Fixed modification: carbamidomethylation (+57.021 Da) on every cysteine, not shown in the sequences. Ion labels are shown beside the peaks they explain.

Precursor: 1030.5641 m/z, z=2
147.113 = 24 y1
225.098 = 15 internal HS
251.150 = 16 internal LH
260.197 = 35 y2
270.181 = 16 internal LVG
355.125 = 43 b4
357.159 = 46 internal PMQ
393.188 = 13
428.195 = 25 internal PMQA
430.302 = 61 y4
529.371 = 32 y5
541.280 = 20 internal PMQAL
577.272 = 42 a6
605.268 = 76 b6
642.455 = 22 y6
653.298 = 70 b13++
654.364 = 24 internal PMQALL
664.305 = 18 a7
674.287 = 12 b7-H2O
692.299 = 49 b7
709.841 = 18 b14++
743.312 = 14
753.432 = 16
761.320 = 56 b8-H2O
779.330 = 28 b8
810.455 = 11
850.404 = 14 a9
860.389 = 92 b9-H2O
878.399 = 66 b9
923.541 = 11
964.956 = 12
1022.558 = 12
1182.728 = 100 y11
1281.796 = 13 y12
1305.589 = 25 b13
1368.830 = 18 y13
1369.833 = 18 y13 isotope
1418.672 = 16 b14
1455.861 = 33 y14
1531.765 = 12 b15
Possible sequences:
- (-17.03)-QGADLHSSVPMQALLVGLLK (prob. 0.99)
Modifications: cyclisation to pyroglutamate on the N-terminus | Elemental formula: C92H154N24O27S | Calculated monoisotopic mass: 2059.1136 Da | Matched intensity: 93% | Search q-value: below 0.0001 | Protein: Aminotransferase (VSAL_II0078, B6EQ64) | Organism: Aliivibrio salmonicida | Measured neutral mass: 2059.114 Da

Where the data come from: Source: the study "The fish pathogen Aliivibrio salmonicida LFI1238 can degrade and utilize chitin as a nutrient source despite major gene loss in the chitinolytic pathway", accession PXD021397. organism=Aliivibrio salmonicida LFI1238. Conditions of this sample: strain: LFI1238; medium: minimal medium with 1% beta-chitin as sole carbon source; time: mid-exponential phase. The peptides come from proteins digested with trypsin. Mass spectrometer Q Exactive, fragmentation HCD.